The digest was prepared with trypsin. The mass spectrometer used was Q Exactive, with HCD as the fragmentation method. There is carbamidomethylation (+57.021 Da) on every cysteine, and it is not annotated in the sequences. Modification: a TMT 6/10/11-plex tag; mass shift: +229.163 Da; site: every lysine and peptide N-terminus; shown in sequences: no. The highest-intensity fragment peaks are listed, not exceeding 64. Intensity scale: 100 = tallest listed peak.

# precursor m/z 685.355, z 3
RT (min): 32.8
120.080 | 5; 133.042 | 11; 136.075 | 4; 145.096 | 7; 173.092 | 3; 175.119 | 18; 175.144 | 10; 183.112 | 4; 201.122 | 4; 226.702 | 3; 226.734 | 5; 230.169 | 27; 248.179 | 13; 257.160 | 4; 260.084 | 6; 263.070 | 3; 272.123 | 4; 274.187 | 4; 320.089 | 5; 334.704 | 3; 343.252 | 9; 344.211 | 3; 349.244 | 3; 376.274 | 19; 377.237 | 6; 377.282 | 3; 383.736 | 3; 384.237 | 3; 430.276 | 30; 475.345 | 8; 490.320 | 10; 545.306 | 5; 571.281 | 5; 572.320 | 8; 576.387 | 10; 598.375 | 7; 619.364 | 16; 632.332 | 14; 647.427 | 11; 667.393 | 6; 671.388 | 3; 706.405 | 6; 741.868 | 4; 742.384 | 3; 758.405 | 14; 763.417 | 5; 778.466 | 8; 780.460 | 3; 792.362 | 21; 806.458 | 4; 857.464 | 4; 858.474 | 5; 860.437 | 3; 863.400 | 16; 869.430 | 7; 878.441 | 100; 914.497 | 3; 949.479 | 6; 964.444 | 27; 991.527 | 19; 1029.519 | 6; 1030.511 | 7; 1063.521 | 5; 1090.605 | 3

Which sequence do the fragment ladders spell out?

Charge 3+ and m/z 685.355 put the neutral mass of the precursor at 2053.043 Da.

y-ion series, C-terminus onward, starting at 19.018 (water plus a proton):
y1 175.119: +156.101 = R
y2 274.187: +99.068 = V
y? 430.276: +156.089 = tentatively R, or G + V, order unknown
y? 545.306: +115.030 = D
y? 632.332: +87.026 = S
y? 792.362: +160.030 = C(+57.02)
y? 863.400: +71.038 = A
y? 964.444: +101.044 = T
y? 1063.521: +99.077 = V
End of the y ladder to MH+: 990.53 = a stretch of undetermined residues

The b-ion series, read from the N-terminus, with a start of 1.007 (one proton):
b1 377.237: +376.230 = F with the terminal +229.16
b2 490.320: +113.083 = L/I
b3 619.364: +129.044 = E
b4 706.405: +87.041 = S
b5 763.417: +57.012 = G
b6 878.441: +115.024 = D
b7 991.527: +113.086 = L/I
b8 1090.605: +99.078 = V

From these steps alone: FLESGDLVTACSD(156.089 Da)VR. Leu and Ile weigh the same, so both are written L.

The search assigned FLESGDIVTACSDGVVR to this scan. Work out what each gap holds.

156.089: GV, 156.090 by calculation
Total: 2053.035 Da calculated, 2053.043 Da from the precursor.

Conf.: probable
Explained peaks: {"878.441": "b(6)", "430.276": "y(4)", "230.169": "whole tag", "964.444": "y(9)", "792.362": "y(7)", "991.527": "b(7)", "175.119": "y(1)", "863.400": "y(8)", "619.364": "b(3)", "632.332": "y(6)", "133.042": "imm C(cam)", "490.320": "b(2)", "145.096": "int TA-CO", "260.084": "int SGD", "377.237": "b(1)", "706.405": "b(4)", "1063.521": "y(10)", "545.306": "y(5)", "763.417": "b(5)", "120.080": "imm F", "201.122": "int VT", "272.123": "int DGV", "257.160": "y(2)-NH3", "274.187": "y(2)", "183.112": "int VT-H2O", "173.092": "int TA", "860.437": "b(6)-H2O", "1090.605": "b(8)", "349.244": "a(1)"}
Likely also present: LPSACVGDM(+15.99)VMATVK [z=3] - y(1) 376.274, y(2) 475.345, y(3) 576.387, b(4) 598.375, y(4) 647.427, b(5) 758.405, y(5) 778.466, b(6) 857.464, b(7) 914.497, b(8) 1029.519